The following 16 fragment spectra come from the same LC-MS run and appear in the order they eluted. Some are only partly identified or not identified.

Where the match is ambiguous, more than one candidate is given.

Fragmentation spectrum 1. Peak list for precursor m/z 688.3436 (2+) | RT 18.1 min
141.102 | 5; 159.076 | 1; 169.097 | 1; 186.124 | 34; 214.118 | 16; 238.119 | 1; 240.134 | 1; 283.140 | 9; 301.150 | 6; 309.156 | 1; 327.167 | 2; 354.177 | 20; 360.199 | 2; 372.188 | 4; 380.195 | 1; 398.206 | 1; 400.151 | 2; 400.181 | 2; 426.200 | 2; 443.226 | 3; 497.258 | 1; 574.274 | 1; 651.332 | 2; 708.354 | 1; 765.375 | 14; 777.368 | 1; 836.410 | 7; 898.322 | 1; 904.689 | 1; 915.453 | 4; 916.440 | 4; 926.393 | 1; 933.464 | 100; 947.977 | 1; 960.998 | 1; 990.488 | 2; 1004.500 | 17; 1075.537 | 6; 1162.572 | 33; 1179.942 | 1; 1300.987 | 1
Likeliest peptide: (cam)-GVSAAPAGGPGHANR [0.65]; else another sequence or form [0.35]
Precursor neutral mass: 1374.673 Da
Fragment assignments: y10+ at 933.464 | a2+ at 186.124 | y13+ at 1162.572 | b4-H2O+ at 354.177 | y11+ at 1004.500 | b2+ at 214.118 | y8+ at 765.375 | b3-H2O+ at 283.140 | y9+ at 836.410 | y12+ at 1075.537 | b3+ at 301.150 | AP-CO internal at 141.102 | b4+ at 372.188 | y10-NH3+ at 916.440 | b5+ at 443.226 | y3+ at 360.199 | y6+ at 651.332 | SAAP internal at 327.167 | y7+ at 708.354 | AP internal at 169.097 | AAP internal at 240.134 | PAGGP internal at 380.195 | y4+ at 497.258 | SA internal at 159.076

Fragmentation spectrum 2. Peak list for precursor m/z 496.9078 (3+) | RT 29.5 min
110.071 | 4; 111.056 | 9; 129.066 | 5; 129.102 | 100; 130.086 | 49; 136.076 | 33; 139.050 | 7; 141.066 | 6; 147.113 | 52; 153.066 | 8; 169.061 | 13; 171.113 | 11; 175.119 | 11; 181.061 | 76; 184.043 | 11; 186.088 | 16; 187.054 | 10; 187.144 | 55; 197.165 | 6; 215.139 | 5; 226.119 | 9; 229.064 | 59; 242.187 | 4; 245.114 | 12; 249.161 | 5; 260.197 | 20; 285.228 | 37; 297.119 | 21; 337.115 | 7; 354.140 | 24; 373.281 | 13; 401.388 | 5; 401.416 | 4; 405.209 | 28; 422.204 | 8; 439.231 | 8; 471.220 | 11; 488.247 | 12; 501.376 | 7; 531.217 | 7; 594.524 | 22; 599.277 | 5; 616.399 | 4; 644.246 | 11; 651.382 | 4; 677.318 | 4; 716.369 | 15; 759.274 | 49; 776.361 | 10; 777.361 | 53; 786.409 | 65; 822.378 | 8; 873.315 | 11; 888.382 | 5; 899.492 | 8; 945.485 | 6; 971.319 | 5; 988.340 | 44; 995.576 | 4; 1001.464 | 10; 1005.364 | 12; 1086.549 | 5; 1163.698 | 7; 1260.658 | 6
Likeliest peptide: MN(-nh3)GSRDDNDKLLK [0.70]; else another sequence or form [0.30]
Precursor neutral mass: 1487.702 Da
Fragment assignments: y1-H2O+ at 129.102 | b2+ at 229.064 | y3++ at 187.144 | y1+ at 147.113 | b7+ at 759.274 | y1-NH3+ at 130.086 | b9+ at 988.340 | y2+ at 260.197 | y3+ at 373.281 | b8+ at 873.315 | b6+ at 644.246 | y4+ at 501.376 | y11+ at 1260.658 | b9-NH3+ at 971.319 | y2-H2O+ at 242.187 | y5+ at 616.399

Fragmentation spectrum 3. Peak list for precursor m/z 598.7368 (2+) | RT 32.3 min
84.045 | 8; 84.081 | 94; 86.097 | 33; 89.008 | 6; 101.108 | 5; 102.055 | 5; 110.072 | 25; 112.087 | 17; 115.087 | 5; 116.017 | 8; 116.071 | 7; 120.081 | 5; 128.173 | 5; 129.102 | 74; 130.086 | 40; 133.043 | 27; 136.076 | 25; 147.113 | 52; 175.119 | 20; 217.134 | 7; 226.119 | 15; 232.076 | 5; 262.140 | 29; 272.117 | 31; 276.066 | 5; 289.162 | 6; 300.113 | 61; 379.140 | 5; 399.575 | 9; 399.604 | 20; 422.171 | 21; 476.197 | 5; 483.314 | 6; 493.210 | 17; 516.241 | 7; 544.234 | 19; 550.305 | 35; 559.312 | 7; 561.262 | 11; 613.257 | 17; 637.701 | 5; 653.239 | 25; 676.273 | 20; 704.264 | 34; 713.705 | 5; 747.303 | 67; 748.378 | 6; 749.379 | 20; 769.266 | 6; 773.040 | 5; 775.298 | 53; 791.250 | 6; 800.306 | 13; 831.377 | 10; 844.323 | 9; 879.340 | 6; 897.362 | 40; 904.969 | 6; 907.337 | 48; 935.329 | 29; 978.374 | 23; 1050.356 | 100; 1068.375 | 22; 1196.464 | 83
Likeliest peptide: C(pyrocam)RPFC(cam)AC(cam)DK [0.75]; else another sequence or form [0.25]
Precursor neutral mass: 1195.459 Da
Fragment assignments: b8+ at 1050.356 | imm. K-NH3 at 84.081 | precursor+ at 1196.464 | y1-H2O+ at 129.102 | a6+ at 747.303 | b2+ at 300.113 | b6+ at 775.298 | y1+ at 147.113 | a7+ at 907.337 | y1-NH3+ at 130.086 | y7+ at 897.362 | b5+ at 704.264 | a2+ at 272.117 | b7+ at 935.329 | y2+ at 262.140 | imm. C(cam) at 133.043 | y5+ at 653.239 | y3+ at 422.171 | a5+ at 676.273 | b4+ at 544.234 | y4+ at 493.210 | imm. R-NH3 at 112.087 | y6+ at 800.306 | RPFC(cam) internal at 561.262 | a1+ at 116.017 | a4+ at 516.241 | imm. F at 120.081 | imm. K at 101.108 | C(cam)A internal at 232.076 | C(cam)D internal at 276.066 | PFC(cam)A internal at 476.197

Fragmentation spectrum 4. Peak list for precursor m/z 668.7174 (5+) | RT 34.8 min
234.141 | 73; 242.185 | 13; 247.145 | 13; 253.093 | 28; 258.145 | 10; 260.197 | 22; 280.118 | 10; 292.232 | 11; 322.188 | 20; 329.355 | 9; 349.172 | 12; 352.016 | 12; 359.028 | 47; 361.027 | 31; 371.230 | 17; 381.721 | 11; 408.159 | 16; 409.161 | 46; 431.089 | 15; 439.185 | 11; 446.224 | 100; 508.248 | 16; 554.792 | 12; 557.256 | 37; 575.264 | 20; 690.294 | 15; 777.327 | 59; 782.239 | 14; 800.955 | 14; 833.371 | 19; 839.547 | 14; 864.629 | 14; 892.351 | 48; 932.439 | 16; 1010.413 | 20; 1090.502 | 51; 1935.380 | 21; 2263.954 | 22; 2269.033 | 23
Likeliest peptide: AIHDAPEKEIKPEQDGKLEN(deam)GFDSDEPDSK [0.75]; else AIHDAPEKEIKPEQDGKLENGFDSDEPDSK selected as M+1 [0.10]; else another sequence or form [0.15]
From protein: Putative p30 dbc protein (G4VSY1)
Protein's organism: Schistosoma mansoni
Precursor neutral mass: 3338.551 Da
Fragment assignments for the first candidate: y4+ at 446.224 | y2+ at 234.141 | y7+ at 777.327 | y8+ at 892.351 | y5-H2O+ at 557.256 | HD internal at 253.093 | y5+ at 575.264 | b3+ at 322.188 | KEI internal at 371.230 | b5+ at 508.248 | y6+ at 690.294 | IK internal at 242.185 | y3+ at 349.172 | EK internal at 258.145

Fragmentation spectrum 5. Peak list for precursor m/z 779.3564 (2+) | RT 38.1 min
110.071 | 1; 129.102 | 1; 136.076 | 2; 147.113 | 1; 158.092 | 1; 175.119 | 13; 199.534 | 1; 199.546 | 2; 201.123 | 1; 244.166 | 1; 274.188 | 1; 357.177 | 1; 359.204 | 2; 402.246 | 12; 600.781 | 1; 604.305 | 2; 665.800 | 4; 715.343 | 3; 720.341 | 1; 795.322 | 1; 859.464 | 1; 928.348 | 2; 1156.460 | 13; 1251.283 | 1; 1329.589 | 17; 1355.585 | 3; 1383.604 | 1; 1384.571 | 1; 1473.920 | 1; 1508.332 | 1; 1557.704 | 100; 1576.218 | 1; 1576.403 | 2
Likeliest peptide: IDESSLTGESDQVR and a sodium ion in place of a proton (+21.982 Da), position not fixed by the fragments [0.40]; else another sequence or form [0.60]
Precursor neutral mass: 1556.698 Da
Fragment assignments: precursor+ at 1557.704 | y12+ at 1329.589 | b11+ at 1156.460 | y1+ at 175.119 | y3+ at 402.246 | y6-H2O+ at 715.343 | y5+ at 604.305 | y1-NH3+ at 158.092 | a2+ at 201.123 | y2+ at 274.188

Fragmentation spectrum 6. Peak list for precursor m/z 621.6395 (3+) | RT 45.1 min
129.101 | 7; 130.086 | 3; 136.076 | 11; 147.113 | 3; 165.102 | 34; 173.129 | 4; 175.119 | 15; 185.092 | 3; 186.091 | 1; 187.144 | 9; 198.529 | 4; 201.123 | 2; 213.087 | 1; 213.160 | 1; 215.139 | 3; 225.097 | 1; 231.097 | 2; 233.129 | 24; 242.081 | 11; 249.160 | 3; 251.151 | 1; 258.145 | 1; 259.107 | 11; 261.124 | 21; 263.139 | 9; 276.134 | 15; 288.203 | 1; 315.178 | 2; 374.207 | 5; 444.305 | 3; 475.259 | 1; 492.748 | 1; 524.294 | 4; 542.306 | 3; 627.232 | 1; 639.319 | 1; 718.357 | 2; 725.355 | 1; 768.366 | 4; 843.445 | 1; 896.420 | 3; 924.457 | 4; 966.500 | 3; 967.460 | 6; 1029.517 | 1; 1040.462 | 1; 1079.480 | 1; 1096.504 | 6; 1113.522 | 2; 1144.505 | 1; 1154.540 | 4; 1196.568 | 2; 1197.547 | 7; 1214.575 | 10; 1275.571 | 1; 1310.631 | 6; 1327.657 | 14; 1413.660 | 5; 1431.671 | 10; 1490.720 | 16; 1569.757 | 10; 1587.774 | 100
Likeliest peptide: FQPYLTEAQEN(-nh3)DLRR [0.70]; else another sequence or form [0.30]
Precursor neutral mass: 1861.897 Da
Fragment assignments: y13+ at 1587.774 | PY-CO internal at 233.129 | PY internal at 261.124 | y12+ at 1490.720 | y1+ at 175.119 | b2+ at 276.134 | y11+ at 1327.657 | imm. Y at 136.076 | b2-NH3+ at 259.107 | y13-H2O+ at 1569.757 | y10+ at 1214.575 | LT-CO internal at 187.144 | y10-NH3+ at 1197.547 | y9-NH3+ at 1096.504 | y11-NH3+ at 1310.631 | y8-NH3+ at 967.460 | PYL internal at 374.207 | y6-NH3+ at 768.366 | LT internal at 215.139 | y3+ at 444.305 | y4-NH3+ at 542.306 | y7-NH3+ at 896.420 | TE internal at 231.097 | y9+ at 1113.522 | y10-H2O+ at 1196.568 | y8++ at 492.748 | TE-H2O internal at 213.087 | y5-NH3+ at 639.319

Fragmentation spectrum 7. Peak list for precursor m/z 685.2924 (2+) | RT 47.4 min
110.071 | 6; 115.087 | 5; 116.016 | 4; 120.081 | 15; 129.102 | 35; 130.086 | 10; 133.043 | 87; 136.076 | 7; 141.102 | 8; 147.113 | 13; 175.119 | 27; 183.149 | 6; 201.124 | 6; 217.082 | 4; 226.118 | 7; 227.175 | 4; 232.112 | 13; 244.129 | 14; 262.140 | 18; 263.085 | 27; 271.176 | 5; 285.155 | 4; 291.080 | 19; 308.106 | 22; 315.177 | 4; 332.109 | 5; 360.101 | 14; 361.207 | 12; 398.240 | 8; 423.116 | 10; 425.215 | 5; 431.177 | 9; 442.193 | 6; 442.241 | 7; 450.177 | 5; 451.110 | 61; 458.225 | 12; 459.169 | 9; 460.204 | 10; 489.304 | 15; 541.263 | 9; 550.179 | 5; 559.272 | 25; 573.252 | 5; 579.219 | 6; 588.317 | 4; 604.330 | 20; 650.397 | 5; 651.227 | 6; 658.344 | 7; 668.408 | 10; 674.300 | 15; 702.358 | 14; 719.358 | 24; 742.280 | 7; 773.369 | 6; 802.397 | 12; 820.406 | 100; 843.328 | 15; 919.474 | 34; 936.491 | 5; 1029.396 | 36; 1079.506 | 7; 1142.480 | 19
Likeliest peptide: C(pyrocam)FC(cam)VTDDKVDK [0.75]; else another sequence or form [0.25]
Precursor neutral mass: 1368.570 Da
Fragment assignments: y7+ at 820.406 | imm. C(cam) at 133.043 | b3+ at 451.110 | y1-H2O+ at 129.102 | y8+ at 919.474 | a2+ at 263.085 | y6+ at 719.358 | FC(cam) internal at 308.106 | y5+ at 604.330 | b2+ at 291.080 | y2+ at 262.140 | imm. F at 120.081 | y4+ at 489.304 | y2-H2O+ at 244.129 | y1+ at 147.113 | y3+ at 361.207 | y7-H2O+ at 802.397 | DDKV internal at 458.225 | a3+ at 423.116 | y1-NH3+ at 130.086 | TDDK internal at 460.204 | VTDD internal at 431.177 | y9+ at 1079.506 | b5+ at 651.227 | VT internal at 201.124 | TDD internal at 332.109 | b4+ at 550.179 | a1+ at 116.016 | TD internal at 217.082

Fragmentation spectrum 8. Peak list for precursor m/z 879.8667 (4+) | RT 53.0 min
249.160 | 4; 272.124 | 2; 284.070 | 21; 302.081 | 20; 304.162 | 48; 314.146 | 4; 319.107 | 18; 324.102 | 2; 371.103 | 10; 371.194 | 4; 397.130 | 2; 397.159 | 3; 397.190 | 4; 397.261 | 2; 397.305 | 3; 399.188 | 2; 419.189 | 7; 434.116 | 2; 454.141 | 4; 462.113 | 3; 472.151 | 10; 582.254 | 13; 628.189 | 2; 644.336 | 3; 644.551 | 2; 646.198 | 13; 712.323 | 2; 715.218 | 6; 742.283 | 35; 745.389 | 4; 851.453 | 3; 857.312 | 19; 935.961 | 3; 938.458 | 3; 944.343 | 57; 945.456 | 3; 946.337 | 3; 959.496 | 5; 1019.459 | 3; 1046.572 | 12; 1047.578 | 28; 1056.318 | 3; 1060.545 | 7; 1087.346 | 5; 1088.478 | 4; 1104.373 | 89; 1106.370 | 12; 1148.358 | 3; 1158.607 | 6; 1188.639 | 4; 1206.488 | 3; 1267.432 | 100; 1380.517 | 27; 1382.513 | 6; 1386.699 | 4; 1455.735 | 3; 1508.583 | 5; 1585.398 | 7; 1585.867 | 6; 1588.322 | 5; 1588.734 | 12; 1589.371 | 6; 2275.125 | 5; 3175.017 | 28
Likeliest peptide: C(pyrocam)SAC(cam)TTSLADRPFATKEEQLYC(cam)SDC(cam)YDER [0.40]; else another sequence or form [0.60]
Precursor neutral mass: 3515.438 Da
Fragment assignments: y9+ at 1267.432 | y8+ at 1104.373 | y7+ at 944.343 | y2+ at 304.162 | y5+ at 742.283 | y10+ at 1380.517 | b3-H2O+ at 284.070 | b3+ at 302.081 | y6+ at 857.312 | SAC(cam) internal at 319.107 | y4+ at 582.254 | b6-H2O+ at 646.198 | y3+ at 419.189 | y11+ at 1508.583 | y8-NH3+ at 1087.346 | EQL internal at 371.194 | b11+ at 1206.488 | b4+ at 462.113 | a4+ at 434.116 | YC(cam) internal at 324.102

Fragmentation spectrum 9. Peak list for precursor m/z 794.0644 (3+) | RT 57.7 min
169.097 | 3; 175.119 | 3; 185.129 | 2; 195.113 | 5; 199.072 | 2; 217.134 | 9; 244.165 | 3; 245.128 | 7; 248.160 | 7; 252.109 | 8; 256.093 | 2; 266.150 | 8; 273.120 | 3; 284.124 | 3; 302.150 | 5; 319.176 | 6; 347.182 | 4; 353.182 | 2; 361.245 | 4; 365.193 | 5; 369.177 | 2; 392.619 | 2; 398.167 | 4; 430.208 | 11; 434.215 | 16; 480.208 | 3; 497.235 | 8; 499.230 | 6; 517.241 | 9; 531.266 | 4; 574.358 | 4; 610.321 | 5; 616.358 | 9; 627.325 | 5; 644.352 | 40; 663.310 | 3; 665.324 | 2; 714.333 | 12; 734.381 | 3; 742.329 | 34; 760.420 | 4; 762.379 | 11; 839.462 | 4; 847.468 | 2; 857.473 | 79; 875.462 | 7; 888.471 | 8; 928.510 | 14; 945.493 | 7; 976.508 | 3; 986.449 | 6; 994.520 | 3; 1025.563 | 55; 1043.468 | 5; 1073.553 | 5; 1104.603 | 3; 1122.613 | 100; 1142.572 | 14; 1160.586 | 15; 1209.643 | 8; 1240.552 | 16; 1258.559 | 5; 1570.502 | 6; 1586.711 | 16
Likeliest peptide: HNIS(ph)PLPFGQSPPAPGENVLTK [0.95]
Modifications: phosphorylation on S4
Chemical formula: C104H163N28O34P
From protein: Putative pdz and lim domain protein (G4VPH8)
Protein's organism: Schistosoma mansoni
Precursor neutral mass: 2379.171 Da
Fragment assignments: y11+ at 1122.613 | y8+ at 857.473 | y10+ at 1025.563 | b6-H3PO4+ at 644.352 | b6+ at 742.329 | b11-H2O+ at 1240.552 | b4-H3PO4+ at 434.215 | b11-H3PO4+ at 1160.586 | y9+ at 928.510 | a6+ at 714.333 | PFGQ internal at 430.208 | PF-CO internal at 217.134 | PFGQS internal at 517.241 | b2+ at 252.109 | y12+ at 1209.643 | PGENV internal at 497.235 | PPA internal at 266.150 | b8-H3PO4+ at 888.471 | y2+ at 248.160 | b9-H3PO4+ at 945.493 | PF internal at 245.128 | b8+ at 986.449 | b10-H3PO4+ at 1073.553 | PFG internal at 302.150 | PGENVL internal at 610.321 | b3+ at 365.193 | b11+ at 1258.559 | b9+ at 1043.468 | PP internal at 195.113 | y7+ at 760.420 | b3-H2O+ at 347.182 | y5+ at 574.358 | b5-H3PO4+ at 531.266 | PGEN internal at 398.167 | y8-H2O+ at 839.462 | y3+ at 361.245 | PA internal at 169.097 | PGE internal at 284.124 | y11-H2O+ at 1104.603 | GQS internal at 273.120 | SPPA internal at 353.182

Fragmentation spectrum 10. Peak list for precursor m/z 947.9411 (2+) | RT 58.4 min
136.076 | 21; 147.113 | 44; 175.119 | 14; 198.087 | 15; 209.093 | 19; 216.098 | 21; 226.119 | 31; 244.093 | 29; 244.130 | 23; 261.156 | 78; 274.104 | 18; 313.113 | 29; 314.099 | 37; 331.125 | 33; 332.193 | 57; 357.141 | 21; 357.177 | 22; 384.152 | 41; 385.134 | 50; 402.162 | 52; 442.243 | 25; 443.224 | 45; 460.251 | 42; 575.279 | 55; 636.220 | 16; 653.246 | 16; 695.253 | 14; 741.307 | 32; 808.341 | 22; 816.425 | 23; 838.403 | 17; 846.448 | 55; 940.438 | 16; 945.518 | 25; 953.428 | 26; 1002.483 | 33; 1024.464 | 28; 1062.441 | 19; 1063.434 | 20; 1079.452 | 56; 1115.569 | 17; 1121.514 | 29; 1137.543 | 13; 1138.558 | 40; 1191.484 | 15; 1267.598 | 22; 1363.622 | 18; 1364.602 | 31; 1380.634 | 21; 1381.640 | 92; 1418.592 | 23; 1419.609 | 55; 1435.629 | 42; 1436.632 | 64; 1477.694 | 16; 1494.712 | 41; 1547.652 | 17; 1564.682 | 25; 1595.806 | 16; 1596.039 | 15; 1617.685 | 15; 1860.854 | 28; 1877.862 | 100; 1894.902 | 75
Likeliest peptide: QSDAINELADQLDQANK with a sodium ion in place of a proton (+21.982 Da); the site is not settled [0.90]
Precursor neutral mass: 1893.868 Da
Fragment assignments: y2+ at 261.156 | b13+ iso1 at 1436.632 | y3+ at 332.193 | b10+ at 1079.452 | y5+ at 575.279 | b4+ at 402.162 | b4-NH3+ at 385.134 | y4-NH3+ at 443.224 | y1+ at 147.113 | y4+ at 460.251 | b13+ at 1435.629 | b4-H2O+ at 384.152 | b3-NH3+ at 314.099 | b3+ at 331.125 | b7-NH3+ at 741.307 | NE internal at 244.093 | b3-H2O+ at 313.113 | y9+ at 1024.464 | y8+ at 953.428 | y4-H2O+ at 442.243 | y7+ at 816.425 | b13-NH3+ at 1418.592 | y2-NH3+ at 244.130 | INE internal at 357.177 | b2+ at 216.098 | y12+ at 1380.634 | b10-NH3+ at 1062.441 | y12-NH3+ at 1363.622 | SDA internal at 274.104 | b15-NH3+ at 1617.685 | b2-H2O+ at 198.087 | y10+ at 1137.543

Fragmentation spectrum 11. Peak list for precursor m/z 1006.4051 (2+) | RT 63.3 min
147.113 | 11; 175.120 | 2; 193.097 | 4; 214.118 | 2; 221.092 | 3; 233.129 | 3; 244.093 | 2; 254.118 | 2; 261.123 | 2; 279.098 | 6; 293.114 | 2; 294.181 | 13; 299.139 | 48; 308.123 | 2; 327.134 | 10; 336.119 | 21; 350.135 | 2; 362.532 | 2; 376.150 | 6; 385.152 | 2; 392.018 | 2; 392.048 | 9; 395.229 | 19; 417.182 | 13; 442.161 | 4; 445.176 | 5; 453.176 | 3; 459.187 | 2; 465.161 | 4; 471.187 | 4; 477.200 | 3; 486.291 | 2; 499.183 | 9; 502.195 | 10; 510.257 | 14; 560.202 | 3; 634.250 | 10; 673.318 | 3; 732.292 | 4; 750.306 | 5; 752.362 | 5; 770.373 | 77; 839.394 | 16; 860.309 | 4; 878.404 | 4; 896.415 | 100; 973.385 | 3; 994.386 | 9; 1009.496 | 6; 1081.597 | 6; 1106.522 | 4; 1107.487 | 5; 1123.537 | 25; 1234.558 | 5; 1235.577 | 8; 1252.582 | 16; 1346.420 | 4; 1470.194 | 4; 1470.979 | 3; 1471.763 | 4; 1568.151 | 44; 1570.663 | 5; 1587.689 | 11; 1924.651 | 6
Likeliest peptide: YYDGYENIGS(ph)PYDTFK [0.99]
Modifications: phosphorylation on S10
Chemical formula: C90H119N18O33P
Precursor neutral mass: 2010.796 Da
Fragment assignments: y8-H3PO4+ at 896.415 | y6+ at 770.373 | a2+ at 299.139 | y10-H3PO4+ at 1123.537 | YDG internal at 336.119 | y3+ at 395.229 | y7-H3PO4+ at 839.394 | y11-H3PO4+ at 1252.582 | y4+ at 510.257 | y2+ at 294.181 | y1+ at 147.113 | y14-H3PO4+ at 1587.689 | b2+ at 327.134 | y8+ at 994.386 | b4+ at 499.183 | PYD internal at 376.150 | y9-H3PO4+ at 1009.496 | YD internal at 279.098 | y6-H2O+ at 752.362 | y9+ at 1107.487 | a4+ at 471.187 | DGYE internal at 465.161 | GY-CO internal at 193.097 | b3+ at 442.161 | PY-CO internal at 233.129 | y5+ at 673.318 | PYDT internal at 477.200 | GY internal at 221.092 | YE internal at 293.114 | EN internal at 244.093 | PY internal at 261.123 | GYE internal at 350.135

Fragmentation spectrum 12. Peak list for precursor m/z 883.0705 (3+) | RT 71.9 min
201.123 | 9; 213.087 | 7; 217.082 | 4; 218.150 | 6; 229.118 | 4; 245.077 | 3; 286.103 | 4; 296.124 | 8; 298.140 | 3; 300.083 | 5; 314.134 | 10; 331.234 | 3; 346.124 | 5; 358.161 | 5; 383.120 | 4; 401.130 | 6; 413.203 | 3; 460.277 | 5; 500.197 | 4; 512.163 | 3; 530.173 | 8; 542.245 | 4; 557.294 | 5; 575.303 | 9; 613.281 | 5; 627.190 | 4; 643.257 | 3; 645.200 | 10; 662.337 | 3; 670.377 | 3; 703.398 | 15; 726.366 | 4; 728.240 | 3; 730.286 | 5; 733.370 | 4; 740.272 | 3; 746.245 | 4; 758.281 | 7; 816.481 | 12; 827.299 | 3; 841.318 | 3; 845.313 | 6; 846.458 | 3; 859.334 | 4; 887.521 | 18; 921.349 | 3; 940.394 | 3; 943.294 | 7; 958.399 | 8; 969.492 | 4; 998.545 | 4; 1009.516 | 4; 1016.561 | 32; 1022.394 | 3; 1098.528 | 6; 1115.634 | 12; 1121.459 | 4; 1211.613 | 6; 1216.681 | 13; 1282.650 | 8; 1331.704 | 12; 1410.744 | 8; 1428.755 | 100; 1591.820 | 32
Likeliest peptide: VTDS(ph)DTEDIYPDTVEALKDELAK [0.75]; else VTDSDT(ph)EDIYPDTVEALKDELAK [0.15]
Precursor neutral mass: 2646.190 Da
Fragment assignments for the first candidate: y13+ at 1428.755 | y9+ at 1016.561 | y14+ at 1591.820 | y8+ at 887.521 | y6+ at 703.398 | y11+ at 1216.681 | y10+ at 1115.634 | y12+ at 1331.704 | y7+ at 816.481 | PDT internal at 314.134 | b2+ at 201.123 | y5+ at 575.303 | y13-H2O+ at 1410.744 | b9-H3PO4+ at 958.399 | PDT-H2O internal at 296.124 | PD internal at 213.087 | b8+ at 943.294 | y2+ at 218.150 | b8-H3PO4+ at 845.313 | y4+ at 460.277 | PDTVEA internal at 613.281 | DTE internal at 346.124 | y5-H2O+ at 557.294 | b7-H3PO4+ at 730.286 | EDI internal at 358.161 | y9-H2O+ at 998.545 | b10-H3PO4+ at 1121.459 | PDTVE internal at 542.245 | DI internal at 229.118 | b5-H3PO4+ at 500.197 | TD internal at 217.082 | ED internal at 245.077 | b3-H2O+ at 298.140 | PDTV internal at 413.203 | y3+ at 331.234

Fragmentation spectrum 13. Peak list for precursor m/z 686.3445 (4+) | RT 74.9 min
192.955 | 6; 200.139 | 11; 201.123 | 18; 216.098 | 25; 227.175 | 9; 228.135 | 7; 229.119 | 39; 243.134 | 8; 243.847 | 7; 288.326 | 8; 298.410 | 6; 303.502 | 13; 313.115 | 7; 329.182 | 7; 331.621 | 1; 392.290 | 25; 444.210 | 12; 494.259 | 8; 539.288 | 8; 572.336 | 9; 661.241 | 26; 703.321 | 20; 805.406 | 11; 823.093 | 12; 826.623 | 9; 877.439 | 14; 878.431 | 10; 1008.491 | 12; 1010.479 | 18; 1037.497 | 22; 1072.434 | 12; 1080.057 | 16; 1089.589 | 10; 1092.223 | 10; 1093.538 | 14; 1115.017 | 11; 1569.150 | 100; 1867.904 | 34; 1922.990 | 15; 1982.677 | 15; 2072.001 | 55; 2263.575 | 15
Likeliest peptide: IDTNLLGFN(deam)GSASWVRGHLSYMFR [0.80]; else IDTNLLGFNGSASWVRGHLSYMFR selected as M+1 [0.10]
From protein: ANK_REP_REGION domain-containing protein (A0A3Q0KJ74)
Protein's organism: Schistosoma mansoni
Precursor neutral mass: 2741.349 Da
Fragment assignments for the first candidate: b2+ at 229.119 | GSA internal at 216.098 | y5+ at 703.321 | y8+ at 1010.479 | a2+ at 201.123 | y19++ at 1093.538 | y15++ at 877.439 | y17++ at 1008.491 | b4+ at 444.210 | y13++ at 805.406 | b5-H2O+ at 539.288 | TNL internal at 329.182

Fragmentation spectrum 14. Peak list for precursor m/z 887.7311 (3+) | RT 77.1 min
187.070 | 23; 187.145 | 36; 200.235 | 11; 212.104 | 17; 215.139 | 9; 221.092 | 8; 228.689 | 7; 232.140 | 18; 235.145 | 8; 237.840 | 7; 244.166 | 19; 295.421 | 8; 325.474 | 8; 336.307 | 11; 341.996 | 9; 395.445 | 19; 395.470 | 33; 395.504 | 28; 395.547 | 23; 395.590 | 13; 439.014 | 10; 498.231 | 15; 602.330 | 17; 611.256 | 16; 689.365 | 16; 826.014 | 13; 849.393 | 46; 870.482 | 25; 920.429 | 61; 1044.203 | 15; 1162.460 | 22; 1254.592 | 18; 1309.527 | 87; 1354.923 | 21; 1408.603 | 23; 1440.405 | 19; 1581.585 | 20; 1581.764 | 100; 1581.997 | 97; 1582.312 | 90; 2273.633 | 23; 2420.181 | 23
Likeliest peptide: C(cam)IGEFYGHTN(-nh3)FVYGLAC(cam)SPNFPK [0.35]; else another sequence or form [0.65]
Precursor neutral mass: 2660.171 Da
Fragment assignments: b11+ at 1309.527 | y8+ at 920.429 | y7+ at 849.393 | b12+ at 1408.603 | b10+ at 1162.460 | y2+ at 244.166 | y5+ at 602.330 | y6+ at 689.365

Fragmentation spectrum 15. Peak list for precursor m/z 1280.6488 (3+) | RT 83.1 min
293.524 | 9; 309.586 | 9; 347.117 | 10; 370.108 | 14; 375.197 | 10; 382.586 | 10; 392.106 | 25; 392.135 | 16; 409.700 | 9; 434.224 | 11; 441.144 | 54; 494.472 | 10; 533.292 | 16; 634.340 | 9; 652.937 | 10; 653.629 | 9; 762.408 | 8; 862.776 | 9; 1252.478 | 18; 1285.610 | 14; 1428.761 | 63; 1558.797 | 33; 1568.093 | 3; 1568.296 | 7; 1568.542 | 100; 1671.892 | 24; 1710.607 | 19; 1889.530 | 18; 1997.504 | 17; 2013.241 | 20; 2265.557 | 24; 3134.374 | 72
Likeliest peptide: LN(deam)NADGDEKDLVIQAAVESWIEPTQIVQQTVSAEK [0.35]; else LNN(deam)ADGDEKDLVIQAAVESWIEPTQIVQQTVSAEK [0.20]; else another sequence or form [0.45]
Precursor neutral mass: 3838.925 Da
Fragment assignments for the first candidate: y13+ at 1428.761 | y5+ at 533.292 | b12+ at 1285.610 | y4+ at 434.224 | y6+ at 634.340 | y7+ at 762.408

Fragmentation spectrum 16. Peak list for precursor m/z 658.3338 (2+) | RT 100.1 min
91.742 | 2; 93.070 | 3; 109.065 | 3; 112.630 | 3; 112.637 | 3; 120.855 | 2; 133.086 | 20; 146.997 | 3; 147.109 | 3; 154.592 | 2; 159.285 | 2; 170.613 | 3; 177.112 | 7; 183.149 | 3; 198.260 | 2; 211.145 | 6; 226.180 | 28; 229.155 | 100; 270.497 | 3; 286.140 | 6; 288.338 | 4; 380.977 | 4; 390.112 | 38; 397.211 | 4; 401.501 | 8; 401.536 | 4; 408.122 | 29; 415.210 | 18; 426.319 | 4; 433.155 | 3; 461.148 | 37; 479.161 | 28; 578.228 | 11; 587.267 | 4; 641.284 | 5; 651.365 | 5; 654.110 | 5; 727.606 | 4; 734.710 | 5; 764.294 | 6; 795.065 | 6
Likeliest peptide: C(pyrocam)YTAVDALPLPL [0.40]; else another sequence or form [0.60]
Precursor neutral mass: 1314.653 Da
Fragment assignments: y2+ at 229.155 | b3-H2O+ at 390.112 | b4-H2O+ at 461.148 | b3+ at 408.122 | b4+ at 479.161 | b5+ at 578.228 | b7+ at 764.294 | y2-H2O+ at 211.145 | AVD internal at 286.140 | DALP internal at 397.211

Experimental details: The biological material was derived from Schistosoma mansoni. The digestion used trypsin.